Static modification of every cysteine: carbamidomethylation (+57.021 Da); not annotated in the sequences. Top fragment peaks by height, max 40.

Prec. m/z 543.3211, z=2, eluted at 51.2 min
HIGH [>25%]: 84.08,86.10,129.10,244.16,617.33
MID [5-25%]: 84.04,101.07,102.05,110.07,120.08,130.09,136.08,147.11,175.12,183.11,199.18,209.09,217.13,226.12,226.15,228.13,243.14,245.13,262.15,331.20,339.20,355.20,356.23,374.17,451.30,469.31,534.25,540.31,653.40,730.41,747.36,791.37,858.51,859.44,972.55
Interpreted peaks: 147.11 [y1 +K], 244.16 [y2 +P], 617.33 [y5 +PFE], 730.41 [y6 +I], 858.51 [y7 +K], 972.55 [y8 +N], 228.13 [b2 +IN], 356.23 [b3 +K], 469.31 [b4 +I], 129.10 [y1-H2O], 130.09 [y1-NH3], 355.20 [y3-H2O], 339.20 [b3-NH3], 451.30 [b4-H2O], 226.15 [b4-H2O(2+)], 217.13 [internal-PF-CO], 243.14 [internal-NK], 245.13 [internal-PF], 374.17 [internal-PFE], 84.04 [imm. E-H2O], 84.08 [imm. K-NH3], 86.10 [imm. L/I], 102.05 [imm. E], 120.08 [imm. F]
Peptide call: INKIPFEPK
Reliability: 99%
Theoretical neutral mass: 1084.6281 Da
Precursor error: -0.4 ppm
Backbone bonds with an ion: 6 of 8
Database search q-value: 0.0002

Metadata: Sample origin: Mytilus edulis. Sample conditions: material: digestive gland mitochondria; extract: phosphoprotein enrichment; treatment: hypoxia-reoxygenation (10 min anoxia, 15 min reoxygenation). Cleaved with trypsin. The mass spectrometer used for acquisition was Q Exactive.